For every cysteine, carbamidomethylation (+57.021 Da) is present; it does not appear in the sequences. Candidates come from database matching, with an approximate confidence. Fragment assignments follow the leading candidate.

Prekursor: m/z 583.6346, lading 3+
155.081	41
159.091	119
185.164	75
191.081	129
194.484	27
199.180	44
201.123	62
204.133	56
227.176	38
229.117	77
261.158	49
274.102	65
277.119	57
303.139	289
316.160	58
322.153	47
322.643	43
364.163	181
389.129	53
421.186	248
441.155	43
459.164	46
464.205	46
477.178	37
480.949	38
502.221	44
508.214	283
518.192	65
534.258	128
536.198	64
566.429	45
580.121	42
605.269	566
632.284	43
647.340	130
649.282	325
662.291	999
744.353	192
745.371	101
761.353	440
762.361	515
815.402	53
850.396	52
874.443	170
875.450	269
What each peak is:
y2 +GK 204.133
y3 +C 364.163
y4 +G 421.186
y5 +S 508.214
y6 +P 605.269
y6^2 303.139
y7 +G 662.291
y8 +V 761.353
y9 +L 874.443
b2 +ID 229.117
b6 649.282
b7 +L 762.361
b8 +I 875.450
y7-H2O^2 322.643
b7-H2O 744.353
a2 201.123
int GP 155.081
int LI-CO 199.180
int LI 227.176
int FL 261.158
int SGE 274.102
int EF 277.119
int DSGE 389.129
int PSGCG 459.164
Proposed peptide: IDSGEFLILVGPSGCGK
Conf.: 99%
Modifications: only the fixed ones
Molecular formula: C77H125N19O25S
Monoisotopic mass: 1747.8815 Da
Precursor error: +0.3 ppm
Matched intensity: 79%
Observed mass: 1747.882 Da
Order not fixed by the main ion series: I1-D2, S3-F6, G16-K17

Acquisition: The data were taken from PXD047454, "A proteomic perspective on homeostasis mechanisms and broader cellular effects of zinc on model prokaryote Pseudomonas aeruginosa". Taxonomy: Pseudomonas aeruginosa PAO1. Experimental condition: material: cells; medium: M9 minimal medium; time: 16 h (mid-log phase). Proteins were cut into peptides with trypsin. MS used: Q Exactive.